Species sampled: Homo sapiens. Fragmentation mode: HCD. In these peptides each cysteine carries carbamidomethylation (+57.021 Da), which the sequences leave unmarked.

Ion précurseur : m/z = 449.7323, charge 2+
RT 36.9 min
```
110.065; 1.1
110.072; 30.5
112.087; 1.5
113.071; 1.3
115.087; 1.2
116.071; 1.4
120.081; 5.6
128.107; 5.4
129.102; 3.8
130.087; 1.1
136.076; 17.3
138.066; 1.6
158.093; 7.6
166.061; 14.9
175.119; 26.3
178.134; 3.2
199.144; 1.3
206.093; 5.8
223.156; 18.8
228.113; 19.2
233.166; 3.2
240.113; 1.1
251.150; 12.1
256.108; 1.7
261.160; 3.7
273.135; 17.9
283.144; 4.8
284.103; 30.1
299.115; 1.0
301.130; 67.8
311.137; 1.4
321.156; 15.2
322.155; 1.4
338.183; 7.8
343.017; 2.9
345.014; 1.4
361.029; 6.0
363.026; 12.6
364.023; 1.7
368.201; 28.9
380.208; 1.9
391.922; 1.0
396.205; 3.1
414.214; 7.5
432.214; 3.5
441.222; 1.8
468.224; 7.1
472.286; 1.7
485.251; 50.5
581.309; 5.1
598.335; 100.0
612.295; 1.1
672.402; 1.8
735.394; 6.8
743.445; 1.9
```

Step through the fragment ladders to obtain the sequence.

A neutral mass of 897.450 Da follows from the precursor at m/z 449.7323 with charge 2+.

The y ladder begins at 19.018 (water plus a proton) and is read from the C-terminus:
y1 175.119: +156.101 = R
y2 338.183: +163.064 = Y
y3 485.251: +147.068 = F
y4 598.335: +113.084 = L/I
y5 735.394: +137.059 = H
Mass difference, last y ion to MH+: 163.06 = Y

b ladder as read from the N-terminus, with a proton (1.007) as the base:
b2 301.130: +300.123 = tentatively H + Y, or N + W, order unknown
b3 414.214: +113.084 = L/I
From the final b ion to the whole peptide (MH+ minus water): 466.23 = an unassigned stretch

The assignment is YHIFYR, and calculation gives its mass as 897.450 Da. Telling L from I takes more than these masses.

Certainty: very high
Ion assignments: y4 = 598.34, b2 = 301.13, y3 = 485.25, immonium H = 110.07, y5^2 = 368.20, y1 = 175.12, int HI-CO = 223.16, a2 = 273.14, immonium Y = 136.08, y2-NH3 = 321.16, int HI = 251.15, y2 = 338.18, y1-NH3 = 158.09, b3 = 414.21, y3-NH3 = 468.22, y5 = 735.39, immonium F = 120.08, y4-NH3 = 581.31, int FY-CO = 283.14, int IF = 261.16, int IF-CO = 233.17, b3-H2O = 396.21, p-NH3^2 = 441.22, immonium R-NH3 = 112.09, int FY = 311.14